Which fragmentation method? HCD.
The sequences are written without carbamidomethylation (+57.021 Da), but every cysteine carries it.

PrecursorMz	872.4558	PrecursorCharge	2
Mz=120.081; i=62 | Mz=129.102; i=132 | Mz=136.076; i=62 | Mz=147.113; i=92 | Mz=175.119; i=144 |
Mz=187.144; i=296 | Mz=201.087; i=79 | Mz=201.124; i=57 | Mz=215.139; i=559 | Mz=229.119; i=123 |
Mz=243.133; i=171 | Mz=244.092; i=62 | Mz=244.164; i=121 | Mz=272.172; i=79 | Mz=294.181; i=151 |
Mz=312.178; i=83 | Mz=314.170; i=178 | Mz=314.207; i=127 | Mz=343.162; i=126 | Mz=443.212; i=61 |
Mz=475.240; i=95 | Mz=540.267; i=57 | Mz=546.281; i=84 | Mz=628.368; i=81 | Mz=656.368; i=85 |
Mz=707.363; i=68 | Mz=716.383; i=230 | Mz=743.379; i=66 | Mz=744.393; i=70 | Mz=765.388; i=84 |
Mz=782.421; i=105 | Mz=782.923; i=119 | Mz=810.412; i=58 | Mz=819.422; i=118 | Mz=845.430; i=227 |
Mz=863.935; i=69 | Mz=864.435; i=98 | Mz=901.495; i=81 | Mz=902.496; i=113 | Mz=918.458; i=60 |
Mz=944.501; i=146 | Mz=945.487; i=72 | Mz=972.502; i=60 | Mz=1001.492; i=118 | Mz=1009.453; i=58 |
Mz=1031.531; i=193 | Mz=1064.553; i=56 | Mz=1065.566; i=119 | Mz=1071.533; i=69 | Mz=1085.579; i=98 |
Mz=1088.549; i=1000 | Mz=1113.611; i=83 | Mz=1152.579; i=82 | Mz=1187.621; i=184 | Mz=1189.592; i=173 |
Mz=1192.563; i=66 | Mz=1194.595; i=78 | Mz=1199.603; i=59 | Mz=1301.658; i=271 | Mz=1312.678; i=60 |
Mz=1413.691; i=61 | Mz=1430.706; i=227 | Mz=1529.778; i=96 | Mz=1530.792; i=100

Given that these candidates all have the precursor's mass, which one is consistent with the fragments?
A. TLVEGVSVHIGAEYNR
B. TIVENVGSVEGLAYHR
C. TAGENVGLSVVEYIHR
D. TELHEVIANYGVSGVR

TIVENVGSVEGLAYHR, option B. The number of matched b and y ions is 7 for A, 17 for B, 2 for C and 3 for D.

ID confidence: 99%
Ions assigned: imm(Y) = 136.076, y1 = 175.119, a2 = 187.144, int. VE-CO = 201.124, b2 = 215.139, int. VE = 229.119, int. EN = 244.092, y2 = 312.178, b3 = 314.207, int. VEN = 343.162, y3 = 475.240, b5-NH3 = 540.267, y4 = 546.281, a6 = 628.368, b6 = 656.368, y6 = 716.383, y14^2 = 765.388, y7 = 845.430, p-NH3^2 = 863.935, p-NH3^2+i = 864.435, y8 = 944.501, y9 = 1031.531, y10-NH3 = 1071.533, y10 = 1088.549, y11 = 1187.621, y12 = 1301.658, y13-NH3 = 1413.691, y13 = 1430.706, y14 = 1529.778, y14+i = 1530.792